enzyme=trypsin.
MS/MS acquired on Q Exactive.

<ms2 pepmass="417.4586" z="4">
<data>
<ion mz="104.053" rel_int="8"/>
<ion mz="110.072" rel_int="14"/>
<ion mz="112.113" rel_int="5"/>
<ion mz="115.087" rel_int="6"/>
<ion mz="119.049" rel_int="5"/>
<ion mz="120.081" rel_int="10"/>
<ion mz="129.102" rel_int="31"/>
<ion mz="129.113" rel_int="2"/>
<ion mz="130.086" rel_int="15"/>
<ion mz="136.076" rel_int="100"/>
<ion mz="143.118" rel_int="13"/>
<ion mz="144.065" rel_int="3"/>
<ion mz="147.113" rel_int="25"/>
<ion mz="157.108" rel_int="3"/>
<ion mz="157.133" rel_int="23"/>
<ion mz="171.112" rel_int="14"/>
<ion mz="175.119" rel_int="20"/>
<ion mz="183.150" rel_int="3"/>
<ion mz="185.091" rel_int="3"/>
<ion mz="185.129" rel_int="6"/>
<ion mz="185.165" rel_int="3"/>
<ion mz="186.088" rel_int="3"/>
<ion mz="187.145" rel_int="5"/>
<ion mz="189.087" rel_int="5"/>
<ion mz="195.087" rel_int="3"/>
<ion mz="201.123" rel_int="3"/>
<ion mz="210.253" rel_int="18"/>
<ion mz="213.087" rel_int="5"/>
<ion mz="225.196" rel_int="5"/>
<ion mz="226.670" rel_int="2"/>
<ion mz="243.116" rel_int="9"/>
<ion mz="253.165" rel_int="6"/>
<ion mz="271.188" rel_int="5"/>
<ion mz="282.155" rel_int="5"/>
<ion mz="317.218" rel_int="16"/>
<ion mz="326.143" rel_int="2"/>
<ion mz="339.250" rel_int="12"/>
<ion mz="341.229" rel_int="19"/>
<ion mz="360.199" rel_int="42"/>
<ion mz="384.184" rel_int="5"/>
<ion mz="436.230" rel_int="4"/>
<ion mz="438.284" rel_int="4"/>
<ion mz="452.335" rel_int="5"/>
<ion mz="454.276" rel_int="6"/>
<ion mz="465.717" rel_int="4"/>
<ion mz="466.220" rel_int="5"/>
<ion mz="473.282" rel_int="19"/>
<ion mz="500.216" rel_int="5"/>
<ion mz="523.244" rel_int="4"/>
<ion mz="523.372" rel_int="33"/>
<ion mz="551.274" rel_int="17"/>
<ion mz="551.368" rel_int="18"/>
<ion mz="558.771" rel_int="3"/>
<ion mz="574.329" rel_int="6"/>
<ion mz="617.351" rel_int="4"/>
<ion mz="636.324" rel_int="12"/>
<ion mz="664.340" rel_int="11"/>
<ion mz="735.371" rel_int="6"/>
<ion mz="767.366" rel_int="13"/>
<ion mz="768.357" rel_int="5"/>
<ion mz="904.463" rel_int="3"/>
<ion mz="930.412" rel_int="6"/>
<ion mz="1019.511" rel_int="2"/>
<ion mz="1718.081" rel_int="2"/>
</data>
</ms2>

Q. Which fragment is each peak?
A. 175.119 (y1 +R), 360.199 (y3 +GQ), 473.282 (y4 +I), 574.329 (y5 +T), 466.220 (b4), 523.244 (b5 +G), 636.324 (b6 +L), 767.366 (b7 +M), 384.184 (b7^2), 930.412 (b8 +Y), 465.717 (b8^2), 157.108 (y1-H2O), 104.053 (Imm-M), 110.072 (Imm-H), 129.113 (Imm-R), 136.076 (Imm-Y)

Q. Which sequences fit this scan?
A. GRHDGLMYYTIGQR - near certain, 99%